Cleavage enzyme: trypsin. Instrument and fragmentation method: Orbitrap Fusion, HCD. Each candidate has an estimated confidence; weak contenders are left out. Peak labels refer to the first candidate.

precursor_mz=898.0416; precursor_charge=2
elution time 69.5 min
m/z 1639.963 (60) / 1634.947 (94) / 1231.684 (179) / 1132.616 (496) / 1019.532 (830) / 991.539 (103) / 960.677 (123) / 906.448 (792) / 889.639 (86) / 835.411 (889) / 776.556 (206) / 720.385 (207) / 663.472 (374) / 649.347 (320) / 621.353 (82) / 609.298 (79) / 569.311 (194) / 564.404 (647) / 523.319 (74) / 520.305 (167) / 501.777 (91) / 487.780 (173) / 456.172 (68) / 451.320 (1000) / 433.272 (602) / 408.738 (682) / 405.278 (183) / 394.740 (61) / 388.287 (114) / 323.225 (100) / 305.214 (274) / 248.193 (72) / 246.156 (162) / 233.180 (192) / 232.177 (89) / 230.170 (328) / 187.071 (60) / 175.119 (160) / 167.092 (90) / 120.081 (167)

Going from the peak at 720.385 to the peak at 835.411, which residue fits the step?
For a gap of 115.026, the match is aspartate (D), with residue mass 115.027.

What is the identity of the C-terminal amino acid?
Lysine (K).

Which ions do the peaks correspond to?
451.320 = y1+, 564.404 = y2+, 663.472 = y3+, 776.556 = y4+, 889.639 = y5+, 960.677 = y6+, 433.272 = b1+, 520.305 = b2+, 649.347 = b3+, 720.385 = b4+, 835.411 = b5+, 906.448 = b6+, 1019.532 = b7+, 1132.616 = b8+, 1231.684 = b9+, 405.278 = a1+, 621.353 = a3+, 991.539 = a7+, 187.071 = int(AD), 305.214 = whole tag

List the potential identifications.
[TMTpro]-QSEADALLVLK[TMTpro] 99%